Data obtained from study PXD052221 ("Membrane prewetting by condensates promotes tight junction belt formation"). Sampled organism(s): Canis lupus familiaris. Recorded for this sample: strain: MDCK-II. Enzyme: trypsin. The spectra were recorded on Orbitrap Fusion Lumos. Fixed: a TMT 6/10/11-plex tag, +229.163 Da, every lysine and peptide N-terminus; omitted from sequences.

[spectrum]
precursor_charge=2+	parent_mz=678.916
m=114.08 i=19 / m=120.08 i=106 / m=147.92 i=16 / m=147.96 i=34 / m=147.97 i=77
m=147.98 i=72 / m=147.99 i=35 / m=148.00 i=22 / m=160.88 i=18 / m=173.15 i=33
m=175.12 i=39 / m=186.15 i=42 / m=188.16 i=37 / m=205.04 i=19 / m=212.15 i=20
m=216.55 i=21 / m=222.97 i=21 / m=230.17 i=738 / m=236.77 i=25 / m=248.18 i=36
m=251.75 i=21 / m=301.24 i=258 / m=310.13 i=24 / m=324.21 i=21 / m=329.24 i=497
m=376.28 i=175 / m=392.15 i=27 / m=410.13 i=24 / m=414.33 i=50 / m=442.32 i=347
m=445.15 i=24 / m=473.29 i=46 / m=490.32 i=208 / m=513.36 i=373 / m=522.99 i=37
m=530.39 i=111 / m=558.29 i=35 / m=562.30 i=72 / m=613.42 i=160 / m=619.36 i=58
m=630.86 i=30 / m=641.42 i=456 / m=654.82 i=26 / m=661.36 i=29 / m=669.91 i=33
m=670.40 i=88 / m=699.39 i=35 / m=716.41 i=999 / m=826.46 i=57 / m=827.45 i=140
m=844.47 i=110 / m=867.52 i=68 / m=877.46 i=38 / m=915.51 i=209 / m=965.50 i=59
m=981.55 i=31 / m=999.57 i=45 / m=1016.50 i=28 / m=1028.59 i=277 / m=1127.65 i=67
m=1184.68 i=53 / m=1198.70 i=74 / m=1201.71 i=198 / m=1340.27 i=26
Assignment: VLAQPENK
Certainty: 99%
Close rivals: none found
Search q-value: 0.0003 | Observed mass: 1355.817 Da
Fragment assignments:
mz,ion
376.28,y1
490.32,y2
619.36,y3
716.41,y4
844.47,y5
915.51,y6
1028.59,y7
329.24,b1
442.32,b2
513.36,b3
641.42,b4
867.52,b6
981.55,b7
473.29,y2-17
699.39,y4-17
826.46,y5-18
827.45,y5-17
301.24,a1
414.33,a2
613.42,a4
669.91,precursor-18(2+)
670.40,precursor-17(2+)
230.17,intact tag